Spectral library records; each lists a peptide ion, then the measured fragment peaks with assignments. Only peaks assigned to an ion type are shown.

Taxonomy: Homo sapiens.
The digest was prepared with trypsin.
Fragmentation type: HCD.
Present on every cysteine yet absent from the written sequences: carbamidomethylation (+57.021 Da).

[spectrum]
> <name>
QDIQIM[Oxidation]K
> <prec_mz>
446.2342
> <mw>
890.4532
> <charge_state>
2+
       m/e     I(rel) assignment
   129.103         36     y1-H2O
   130.087         25     y1-NH3
   147.113         52         y1
   226.083         29     b2-H2O
   227.067         24     b2-NH3
   230.150         21   y2-CH4SO
   242.150         25    int. IQ
   244.093         23         b2
   294.148        100         y2
   339.167         12     b3-H2O
   340.150         45     b3-NH3
   343.235         23   y3-CH4SO
   357.178         22         b3
   407.233         99         y3
   437.230         58 precursor-H2O++
   467.225         32     b4-H2O
   468.210         44     b4-NH3
   471.295         16   y4-CH4SO
   517.283         23     y4-H2O
   518.266         62     y4-NH3
   535.292         65         y4
   580.310         23     b5-H2O
   581.299         23     b5-NH3
   584.375         14   y5-CH4SO
   648.377         33         y5
   763.403         12         y6
Confidence: 99%

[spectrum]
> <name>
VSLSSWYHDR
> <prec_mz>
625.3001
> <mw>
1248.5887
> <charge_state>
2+
       m/e     I(rel) assignment
   159.113          8         a2
   173.128         22 int. SL-CO
   175.119         52         y1
   187.107         14         b2
   201.122          8    int. SL
   282.180         10     b3-H2O
   427.205         37         y3
   590.267         56         y4
   776.343         43         y5
   863.386         56         y6
   950.409        100         y7
Confidence: 99%

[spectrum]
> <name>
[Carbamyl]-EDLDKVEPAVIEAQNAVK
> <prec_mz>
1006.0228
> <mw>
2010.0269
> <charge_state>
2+
       m/e     I(rel) assignment
   129.102        100     y1-H2O
   173.056         28         b1
   201.123         12 int. DL-CO
   229.118         12    int. DL
   244.129         37    int. DK
   246.181         10         y2
   268.165         14   int. PAV
   288.082         44         b2
   314.145          9   int. AQN
   317.219         15         y3
   344.144         10   int. DLD
   373.170         17         a3
   381.250         16  int. PAVI
   401.167         22         b3
   431.264         12         y4
   559.319         12         y5
   630.356         24         y6
   725.348          9     b6-H2O
   743.354         13         b6
   759.401         20         y7
   872.406         17         b7
   872.483         19         y8
  1122.627          9    y11-NH3
  1139.641         57        y11
  1250.672         11    y12-H2O
Confidence: 99%